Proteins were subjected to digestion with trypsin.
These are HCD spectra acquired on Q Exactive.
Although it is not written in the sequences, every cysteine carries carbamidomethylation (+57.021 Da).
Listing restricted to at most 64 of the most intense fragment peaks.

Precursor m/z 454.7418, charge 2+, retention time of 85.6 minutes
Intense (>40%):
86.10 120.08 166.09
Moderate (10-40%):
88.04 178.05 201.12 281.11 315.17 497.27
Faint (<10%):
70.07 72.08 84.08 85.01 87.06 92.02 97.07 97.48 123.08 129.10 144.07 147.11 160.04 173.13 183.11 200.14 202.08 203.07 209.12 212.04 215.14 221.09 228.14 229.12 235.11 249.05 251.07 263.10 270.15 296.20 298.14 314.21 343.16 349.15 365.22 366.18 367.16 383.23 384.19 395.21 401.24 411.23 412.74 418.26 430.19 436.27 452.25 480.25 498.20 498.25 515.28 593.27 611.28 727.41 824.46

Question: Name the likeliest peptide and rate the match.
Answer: LSISNLDF (confidence 0.99)

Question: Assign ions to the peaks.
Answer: imm. L/I 86.10; imm. N 87.06; imm. D 88.04; imm. F 120.08; y1 166.09; a2 173.13; b2-H2O 183.11; internal NL-CO 200.14; b2 201.12; internal SN 202.08; internal NL 228.14; internal LD 229.12; y2-H2O 263.10; y2 281.11; b3-H2O 296.20; b3 314.21; internal ISN 315.17; internal NLD 343.16; b4-H2O 383.23; b4 401.24; internal SNLD 430.19; b5-H2O 497.27; b5-NH3 498.25; b5 515.28

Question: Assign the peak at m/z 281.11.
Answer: The signal at m/z 281.11 corresponds to y2, namely the last 2 residues (DF), charge 1+.

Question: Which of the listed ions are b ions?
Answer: b2, b3, b4 and b5.

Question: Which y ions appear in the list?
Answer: y1 and y2.